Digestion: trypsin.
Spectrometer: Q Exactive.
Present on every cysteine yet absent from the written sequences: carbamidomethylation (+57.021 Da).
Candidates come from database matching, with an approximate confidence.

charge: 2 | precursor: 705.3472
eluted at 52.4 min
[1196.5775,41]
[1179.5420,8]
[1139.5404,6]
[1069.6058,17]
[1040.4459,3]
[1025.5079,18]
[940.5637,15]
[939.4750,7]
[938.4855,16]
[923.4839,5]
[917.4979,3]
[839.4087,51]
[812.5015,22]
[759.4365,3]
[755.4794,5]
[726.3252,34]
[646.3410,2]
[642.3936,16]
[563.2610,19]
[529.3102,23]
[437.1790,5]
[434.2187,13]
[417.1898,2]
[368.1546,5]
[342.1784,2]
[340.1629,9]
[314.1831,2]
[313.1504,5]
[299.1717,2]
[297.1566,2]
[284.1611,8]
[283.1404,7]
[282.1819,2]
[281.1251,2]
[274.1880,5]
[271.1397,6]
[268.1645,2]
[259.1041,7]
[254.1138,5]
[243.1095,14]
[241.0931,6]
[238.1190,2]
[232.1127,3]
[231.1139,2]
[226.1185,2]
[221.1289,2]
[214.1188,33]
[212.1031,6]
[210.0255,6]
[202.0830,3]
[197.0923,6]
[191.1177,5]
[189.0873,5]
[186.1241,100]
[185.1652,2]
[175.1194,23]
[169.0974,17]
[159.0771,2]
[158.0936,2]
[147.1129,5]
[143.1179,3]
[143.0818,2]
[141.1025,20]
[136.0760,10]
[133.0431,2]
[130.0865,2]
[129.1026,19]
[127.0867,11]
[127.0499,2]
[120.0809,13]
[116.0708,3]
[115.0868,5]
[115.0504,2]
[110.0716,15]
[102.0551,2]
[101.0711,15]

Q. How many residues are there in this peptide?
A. 12 residues.

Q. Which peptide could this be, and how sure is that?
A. NVGNSVLYECVR, probability 99%

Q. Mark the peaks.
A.
E immonium 102.0551
C(cam) immonium 133.0431
Y immonium 136.0760
y(1)-17 158.0936
y(1) 175.1194
a(2) 186.1241
b(2)-17 197.0923
NS internal 202.0830
b(2) 214.1188
GNS-18 internal 241.0931
b(3)-17 254.1138
GNS internal 259.1041
b(3) 271.1397
y(2) 274.1880
b(4)-17 368.1546
y(3)-17 417.1898
y(3) 434.2187
y(4) 563.2610
y(5) 726.3252
y(6) 839.4087
y(7) 938.4855
y(8) 1025.5079
y(10)-17 1179.5420
y(10) 1196.5775

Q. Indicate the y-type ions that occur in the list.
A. y1, y2, y3, y4, y5, y6, y7, y8 and y10.

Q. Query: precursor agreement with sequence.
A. m/z calculated: 705.3457. Resulting error: +2.1 ppm.